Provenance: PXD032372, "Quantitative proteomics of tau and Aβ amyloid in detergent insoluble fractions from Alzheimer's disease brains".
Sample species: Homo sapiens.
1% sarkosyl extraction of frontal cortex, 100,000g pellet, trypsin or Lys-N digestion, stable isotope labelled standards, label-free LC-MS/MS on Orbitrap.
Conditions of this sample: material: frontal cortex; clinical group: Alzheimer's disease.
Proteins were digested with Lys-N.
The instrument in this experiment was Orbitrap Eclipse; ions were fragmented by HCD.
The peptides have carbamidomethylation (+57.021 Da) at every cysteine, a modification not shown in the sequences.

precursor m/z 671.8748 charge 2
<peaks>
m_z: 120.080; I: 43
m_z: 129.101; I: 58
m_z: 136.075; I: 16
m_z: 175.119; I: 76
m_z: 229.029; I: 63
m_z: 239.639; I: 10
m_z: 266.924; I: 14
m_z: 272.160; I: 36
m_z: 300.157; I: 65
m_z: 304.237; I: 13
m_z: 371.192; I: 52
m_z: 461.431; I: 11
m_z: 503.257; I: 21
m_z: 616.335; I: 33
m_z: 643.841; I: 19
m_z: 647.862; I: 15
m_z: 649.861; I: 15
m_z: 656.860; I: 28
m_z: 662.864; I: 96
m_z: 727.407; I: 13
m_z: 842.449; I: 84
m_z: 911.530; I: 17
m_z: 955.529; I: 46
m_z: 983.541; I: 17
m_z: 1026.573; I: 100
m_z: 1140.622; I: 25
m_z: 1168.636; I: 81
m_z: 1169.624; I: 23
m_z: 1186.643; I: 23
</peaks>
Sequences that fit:
#1 (ac)-SGIALSRLAQER: 99%
Modifications: acetylation on the N-terminus
Error: -1.1 ppm
Intensity explained: 65%
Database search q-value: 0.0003
Protein match: SUMO-conjugating enzyme UBC9 (UBE2I, P63279)
Position in protein: 2-13
Organism: Homo sapiens
Ions assigned: 175.12 -> y1+; 503.26 -> y4+; 616.34 -> y5+; 300.16 -> b3+; 371.19 -> b4+; 727.41 -> b7+; 911.53 -> b9+; 1168.64 -> b11+; 842.45 -> y7-NH3+; 955.53 -> y8-NH3+; 1026.57 -> y9-NH3+; 272.16 -> a3+; 662.86 -> precursor-H2O++